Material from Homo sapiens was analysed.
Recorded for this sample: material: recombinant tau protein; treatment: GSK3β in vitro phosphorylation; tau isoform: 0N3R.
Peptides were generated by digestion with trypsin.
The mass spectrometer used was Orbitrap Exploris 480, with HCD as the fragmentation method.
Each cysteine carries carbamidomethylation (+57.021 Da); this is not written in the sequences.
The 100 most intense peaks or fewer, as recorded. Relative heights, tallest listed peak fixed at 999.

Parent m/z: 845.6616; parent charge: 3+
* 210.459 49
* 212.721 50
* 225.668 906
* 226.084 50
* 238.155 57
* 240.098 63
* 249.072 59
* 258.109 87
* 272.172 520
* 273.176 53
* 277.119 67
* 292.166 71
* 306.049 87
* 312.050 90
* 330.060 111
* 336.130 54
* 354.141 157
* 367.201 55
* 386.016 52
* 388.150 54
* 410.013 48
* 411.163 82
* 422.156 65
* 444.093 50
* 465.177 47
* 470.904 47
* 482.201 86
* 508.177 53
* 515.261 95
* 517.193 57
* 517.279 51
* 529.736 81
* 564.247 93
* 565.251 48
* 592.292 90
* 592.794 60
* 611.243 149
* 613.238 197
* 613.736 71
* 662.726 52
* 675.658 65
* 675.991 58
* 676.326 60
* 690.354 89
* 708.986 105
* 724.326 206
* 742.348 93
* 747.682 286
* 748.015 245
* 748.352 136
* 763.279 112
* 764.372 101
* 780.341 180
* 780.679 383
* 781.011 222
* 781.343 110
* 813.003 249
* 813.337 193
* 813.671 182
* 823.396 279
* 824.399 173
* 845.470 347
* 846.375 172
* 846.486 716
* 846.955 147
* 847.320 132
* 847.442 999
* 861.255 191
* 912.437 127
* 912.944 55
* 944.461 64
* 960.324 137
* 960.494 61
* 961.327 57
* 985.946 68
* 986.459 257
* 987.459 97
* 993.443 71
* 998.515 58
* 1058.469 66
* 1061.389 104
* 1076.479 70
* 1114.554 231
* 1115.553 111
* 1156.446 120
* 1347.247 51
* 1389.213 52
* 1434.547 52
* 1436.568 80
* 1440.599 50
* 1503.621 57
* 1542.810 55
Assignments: 272.172 y2 +PR, 354.141 b3 +TDH, 411.163 b4 +G, 482.201 b5 +A, 611.243 b6 +E, 724.326 b7 +I, 823.396 b8 +V, 986.459 b9 +Y, 1114.554 b10 +K, 861.255 y7-H3PO4, 960.324 y8-H3PO4, 1156.446 y10-H3PO4, 336.130 b3-H2O, 592.292 b11-H3PO4^2, 690.354 b13-H3PO4^2, 813.003 parent-H3PO4^3, 240.098 GAE-H2O internal, 258.109 GAE internal, 273.176 y2 isotope, 592.794 b11-H3PO4^2 isotope, 813.337 parent-H3PO4^3 isotope, 813.671 parent-H3PO4^3 2nd isotope, 824.399 b8 isotope, 961.327 y8-H3PO4 isotope, 987.459 b9 isotope, 1115.553 b10 isotope
Suggested sequence: TDHGAEIVYKS[Phospho]PVVS[Phospho]GDT[Phospho]S[Phospho]PR (confidence 99%)
Modified residues: phosphorylation on S11, phosphorylation on S15, phosphorylation on T18 and phosphorylation on S19 | Molecular formula: C95H155N27O46P4 | Calculated monoisotopic mass: 2533.9570 Da | Error: +2.4 ppm | Intensity explained: 32% | Protein's organism: Homo sapiens | Measured neutral mass: 2533.963 Da | Order taken from the database: T1-H3, S11-S19, P20-R21